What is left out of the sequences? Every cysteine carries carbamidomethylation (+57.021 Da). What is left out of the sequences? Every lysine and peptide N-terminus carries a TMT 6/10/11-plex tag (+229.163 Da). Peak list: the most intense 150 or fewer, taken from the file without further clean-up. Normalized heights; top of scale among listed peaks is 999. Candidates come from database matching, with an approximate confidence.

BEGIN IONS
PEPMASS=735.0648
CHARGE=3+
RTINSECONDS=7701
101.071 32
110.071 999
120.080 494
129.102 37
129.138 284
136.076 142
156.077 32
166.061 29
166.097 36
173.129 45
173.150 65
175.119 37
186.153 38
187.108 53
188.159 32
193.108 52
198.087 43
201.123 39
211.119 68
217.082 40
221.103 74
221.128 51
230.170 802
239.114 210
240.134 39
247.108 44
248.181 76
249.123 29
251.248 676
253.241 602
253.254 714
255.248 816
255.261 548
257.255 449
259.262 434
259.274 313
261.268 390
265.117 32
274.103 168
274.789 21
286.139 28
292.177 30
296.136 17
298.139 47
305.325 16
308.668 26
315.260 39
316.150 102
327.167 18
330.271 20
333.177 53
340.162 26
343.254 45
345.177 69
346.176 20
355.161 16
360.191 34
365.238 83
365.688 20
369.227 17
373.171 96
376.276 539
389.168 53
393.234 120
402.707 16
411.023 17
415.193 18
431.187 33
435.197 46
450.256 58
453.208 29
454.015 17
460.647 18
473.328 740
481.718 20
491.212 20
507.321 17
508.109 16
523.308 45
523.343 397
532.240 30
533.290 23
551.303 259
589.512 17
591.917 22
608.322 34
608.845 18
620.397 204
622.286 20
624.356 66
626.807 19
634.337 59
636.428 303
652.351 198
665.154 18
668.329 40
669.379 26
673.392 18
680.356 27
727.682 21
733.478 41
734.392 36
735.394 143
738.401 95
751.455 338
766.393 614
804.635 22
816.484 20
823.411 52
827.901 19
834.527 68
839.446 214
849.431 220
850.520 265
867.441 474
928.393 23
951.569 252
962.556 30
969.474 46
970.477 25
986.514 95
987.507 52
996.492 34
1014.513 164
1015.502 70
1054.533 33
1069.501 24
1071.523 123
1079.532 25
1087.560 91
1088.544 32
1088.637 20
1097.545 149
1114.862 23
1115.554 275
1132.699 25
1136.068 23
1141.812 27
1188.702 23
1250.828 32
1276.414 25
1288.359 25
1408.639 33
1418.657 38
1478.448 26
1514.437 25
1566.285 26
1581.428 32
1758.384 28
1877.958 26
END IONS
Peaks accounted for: 376.276 is y1 | 523.343 is y2 | 636.428 is y3 | 751.455 is y4 | 850.520 is y5 | 951.569 is y6 | 1088.637 is y7 | 393.234 is b1 | 450.256 is b2 | 551.303 is b3 | 652.351 is b4 | 766.393 is b5 | 867.441 is b6 | 1014.513 is b7 | 1115.554 is b8 | 626.807 is b9++ | 533.290 is b3-H2O | 634.337 is b4-H2O | 849.431 is b6-H2O | 996.492 is b7-H2O | 1097.545 is b8-H2O | 668.329 is b10-H2O++ | 365.238 is a1 | 523.308 is a3 | 624.356 is a4 | 738.401 is a5 | 839.446 is a6 | 986.514 is a7 | 1087.560 is a8 | 298.139 is internal TVD-H2O | 316.150 is internal TVD | 340.162 is internal THT | 453.208 is internal HTVD | 110.071 is immonium H | 120.080 is immonium F | 136.076 is immonium Y | 230.170 is intact tag | 129.138 is reporter ion
Best match: YGTTNTFTHTVDIFK
Estimated confidence: 0.99
Modified residues: only the fixed ones | Chemical formula: C96[13C]8H157N21[15N]2O29 | Precursor mass error: -0.0 ppm | Explained intensity: 46% | Bond coverage: 14 of 14 | Protein: Ig-like domain-containing protein (MGAL_10B063123, A0A8B6C7W9) | Protein positions: 106-120 | Protein's organism: Mytilus galloprovincialis | Measured neutral mass: 2202.173 Da | Stretches of unproven order: none

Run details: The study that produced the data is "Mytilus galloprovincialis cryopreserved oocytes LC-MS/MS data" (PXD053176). Source organism: Mytilus galloprovincialis. Sample details: material: oocytes; multiplexed conditions: seawater control, DMSO 1.5 M, ethylene glycol 1.5 M, each cryoprotectant with flash freezing or monitored slow freezing; fraction: 6. The protease used was trypsin. Instrument: LTQ Orbitrap Elite.